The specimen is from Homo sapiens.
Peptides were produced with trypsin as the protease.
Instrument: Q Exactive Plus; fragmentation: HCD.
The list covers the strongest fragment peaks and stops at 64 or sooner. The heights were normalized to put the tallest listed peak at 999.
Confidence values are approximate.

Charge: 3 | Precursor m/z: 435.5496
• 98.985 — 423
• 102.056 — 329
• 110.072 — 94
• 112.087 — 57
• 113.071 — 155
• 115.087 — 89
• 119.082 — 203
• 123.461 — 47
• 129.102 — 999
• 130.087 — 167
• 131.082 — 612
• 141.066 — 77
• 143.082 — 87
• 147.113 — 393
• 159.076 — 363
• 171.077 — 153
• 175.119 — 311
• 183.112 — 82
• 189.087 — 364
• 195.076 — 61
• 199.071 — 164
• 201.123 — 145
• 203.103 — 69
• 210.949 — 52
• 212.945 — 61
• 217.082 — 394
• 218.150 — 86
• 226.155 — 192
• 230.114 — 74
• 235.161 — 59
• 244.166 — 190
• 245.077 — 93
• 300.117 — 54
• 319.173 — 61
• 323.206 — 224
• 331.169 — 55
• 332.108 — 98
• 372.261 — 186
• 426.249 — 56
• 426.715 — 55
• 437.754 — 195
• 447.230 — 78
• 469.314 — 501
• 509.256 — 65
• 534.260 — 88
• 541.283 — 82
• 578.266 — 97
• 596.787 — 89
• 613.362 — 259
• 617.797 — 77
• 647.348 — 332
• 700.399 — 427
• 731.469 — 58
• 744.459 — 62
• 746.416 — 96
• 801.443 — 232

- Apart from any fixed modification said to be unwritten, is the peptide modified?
  No, none.

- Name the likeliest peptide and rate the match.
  {"ASEDTTSGSPPKK": "99%"}

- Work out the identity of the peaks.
  147.113 y1
372.261 y3
469.314 y4
235.161 y4^2
613.362 y6
700.399 y7
801.443 y8
509.256 y10^2
159.076 b2
129.102 y1-18
130.087 y1-17
141.066 b2-18
131.082 a2
323.206 internal PPK
332.108 internal SED
102.056 Imm-E

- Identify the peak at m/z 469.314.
  It is y4 at m/z 469.314: the last 4 residues (PPKK), charge 1+.

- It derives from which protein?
  Apoptosis inhibitor 5 (API5, Q9BZZ5), residues 456 to 468.

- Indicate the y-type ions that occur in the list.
  y1, y3, y4, y6, y7, y8 and y10.

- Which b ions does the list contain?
  b2.